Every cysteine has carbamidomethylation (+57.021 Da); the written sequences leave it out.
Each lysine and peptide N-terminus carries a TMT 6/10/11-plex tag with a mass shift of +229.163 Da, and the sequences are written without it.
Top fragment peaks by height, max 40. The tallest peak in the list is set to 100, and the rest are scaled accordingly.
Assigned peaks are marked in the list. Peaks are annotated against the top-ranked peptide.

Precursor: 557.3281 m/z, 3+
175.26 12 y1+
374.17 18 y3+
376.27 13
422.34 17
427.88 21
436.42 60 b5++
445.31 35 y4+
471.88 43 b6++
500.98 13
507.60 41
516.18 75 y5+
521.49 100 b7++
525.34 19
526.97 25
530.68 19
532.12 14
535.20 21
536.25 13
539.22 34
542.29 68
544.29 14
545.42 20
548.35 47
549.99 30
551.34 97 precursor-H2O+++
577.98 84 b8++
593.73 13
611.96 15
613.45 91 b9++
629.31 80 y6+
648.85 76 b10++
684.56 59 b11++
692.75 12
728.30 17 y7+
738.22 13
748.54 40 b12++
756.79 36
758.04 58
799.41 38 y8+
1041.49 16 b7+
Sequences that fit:
#1 LRGWEAVLAAAQR 99%
Precursor error: -0.1 ppm
Matched intensity: 62%
Backbone bonds with an ion: 8 of 12
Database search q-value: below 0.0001
From protein: Reticulophagy regulator 2 (Retreg2, Q6NS82)
Protein positions: 55-67
Taxon: Mus musculus
Neutral mass: 1668.962 Da
Order taken from the database: L1-E5

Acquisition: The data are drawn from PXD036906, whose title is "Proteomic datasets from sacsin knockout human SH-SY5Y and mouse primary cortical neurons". Organism(s): Mus musculus. The study asks how loss of sacsin, the protein mutated in the inherited cerebellar ataxia ARSACS, causes cellular deficits. Sacsin knockout and wild type human SH-SY5Y cells and mouse primary cortical neurons were profiled by proteome, phosphoproteome, kinome and surfaceome analyses. The single run here is a TMT-multiplexed primary neuron proteome search result that combines both genotypes. The peptides result from digestion with trypsin. Peptides were fragmented with CID. Expect fragment mass errors of up to 0.5 m/z.